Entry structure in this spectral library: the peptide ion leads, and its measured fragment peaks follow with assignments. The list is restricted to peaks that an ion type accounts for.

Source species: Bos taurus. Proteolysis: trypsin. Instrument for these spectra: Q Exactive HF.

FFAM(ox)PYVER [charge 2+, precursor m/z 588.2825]
120.0809 100 Imm-F
175.1189 21 y1
267.1490 39 a2
295.1422 37 b2
366.1813 18 b3
663.3412 90 y5
817.4136 28 y7-CH4SO
881.4122 28 y7
Confidence: strong

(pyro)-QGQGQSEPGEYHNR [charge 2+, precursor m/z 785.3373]
175.1191 8 y1
289.1629 14 y2
297.1180 45 b3
354.1393 24 b4
371.1658 13 int. GQGQ
436.7069 12 y7++
482.1959 19 b5
551.2233 9 b6-H2O
589.2816 18 y4
855.3613 12 y7-NH3
872.4005 100 y7
1088.4645 26 y9
Confidence: very strong